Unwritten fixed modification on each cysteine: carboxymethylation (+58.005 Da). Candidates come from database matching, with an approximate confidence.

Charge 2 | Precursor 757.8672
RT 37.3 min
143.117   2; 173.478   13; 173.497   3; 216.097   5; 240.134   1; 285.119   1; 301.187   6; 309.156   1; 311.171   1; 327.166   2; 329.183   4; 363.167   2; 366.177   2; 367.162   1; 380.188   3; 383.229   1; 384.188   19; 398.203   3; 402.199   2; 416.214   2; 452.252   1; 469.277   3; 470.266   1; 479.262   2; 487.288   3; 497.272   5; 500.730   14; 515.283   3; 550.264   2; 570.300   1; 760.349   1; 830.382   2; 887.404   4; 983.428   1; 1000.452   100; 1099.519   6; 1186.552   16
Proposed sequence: SAGISVP(ox)GP(ox)M(ox)GPSGPR
Confidence: fair
Also possible: none close
Neutral mass: 1513.720 Da
Peaks accounted for:
y6 570.300
y8 830.382
y9 887.404
y10 1000.452
y10++ 500.730
y11++ 550.264
b3 216.097
b4 329.183
b5 416.214
b6 515.283
b12 1099.519
b13 1186.552
y10-NH3 983.428
b4-H2O 311.171
b5-H2O 398.203
b6-H2O 497.272
a4 301.187
a6 487.288

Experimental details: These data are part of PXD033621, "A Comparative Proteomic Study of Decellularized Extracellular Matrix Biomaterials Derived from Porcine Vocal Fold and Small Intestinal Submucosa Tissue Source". Biological source: Sus scrofa. Recorded for this sample: material: small intestinal submucosa; treatment: decellularized (commercial). Peptides were generated by digestion with trypsin. Instrument used: Orbitrap Fusion.